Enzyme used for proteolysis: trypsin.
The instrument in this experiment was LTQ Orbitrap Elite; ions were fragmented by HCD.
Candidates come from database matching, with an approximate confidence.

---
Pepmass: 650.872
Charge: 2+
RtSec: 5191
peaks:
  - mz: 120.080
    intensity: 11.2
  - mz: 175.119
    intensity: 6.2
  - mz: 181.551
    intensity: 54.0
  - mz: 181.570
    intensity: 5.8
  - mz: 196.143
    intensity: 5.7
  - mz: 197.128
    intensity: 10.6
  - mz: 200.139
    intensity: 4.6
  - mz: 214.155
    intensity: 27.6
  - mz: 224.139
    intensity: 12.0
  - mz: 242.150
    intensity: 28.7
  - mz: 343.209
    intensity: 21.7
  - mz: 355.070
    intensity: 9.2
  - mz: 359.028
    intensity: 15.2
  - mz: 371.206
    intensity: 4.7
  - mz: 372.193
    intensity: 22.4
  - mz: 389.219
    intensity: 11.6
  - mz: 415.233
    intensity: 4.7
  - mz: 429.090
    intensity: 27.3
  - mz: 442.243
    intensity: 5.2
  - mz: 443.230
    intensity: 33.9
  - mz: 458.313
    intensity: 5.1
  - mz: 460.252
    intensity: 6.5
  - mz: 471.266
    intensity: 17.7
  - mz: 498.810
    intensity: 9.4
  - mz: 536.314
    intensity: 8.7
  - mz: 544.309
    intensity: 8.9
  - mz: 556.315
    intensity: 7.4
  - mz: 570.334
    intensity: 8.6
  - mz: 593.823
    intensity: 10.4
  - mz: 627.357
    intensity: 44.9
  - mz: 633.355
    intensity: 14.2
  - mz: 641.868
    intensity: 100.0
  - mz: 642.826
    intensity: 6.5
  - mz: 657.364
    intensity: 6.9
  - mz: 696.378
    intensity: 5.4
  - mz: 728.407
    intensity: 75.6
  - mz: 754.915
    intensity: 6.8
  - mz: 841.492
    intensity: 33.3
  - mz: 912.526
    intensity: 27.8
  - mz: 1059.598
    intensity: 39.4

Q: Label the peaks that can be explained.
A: 120.080 immonium F; 175.119 y1; 214.155 a2; 224.139 b2-H2O; 242.150 b2; 343.209 y3; 371.206 b3-H2O; 372.193 b3-NH3; 389.219 b3; 442.243 b4-H2O; 443.230 b4-NH3; 460.252 b4; 471.266 y4; 556.315 b5-NH3; 570.334 y5; 627.357 y6; 641.868 p-H2O++; 657.364 b6-NH3; 728.407 y7; 841.492 y8; 912.526 y9; 1059.598 y10

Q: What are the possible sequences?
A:
#1 QLFALTGVQPAR	0.99

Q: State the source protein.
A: Ubiquitin carboxyl-terminal hydrolase 14 (Usp14, Q9JMA1), residues 32 to 43.

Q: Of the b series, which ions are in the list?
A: b2, b3 and b4.

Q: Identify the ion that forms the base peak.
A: For m/z 641.868, the assignment is p-H2O++: the whole peptide after loss of water.

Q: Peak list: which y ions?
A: y1, y3, y4, y5, y6, y7, y8, y9 and y10.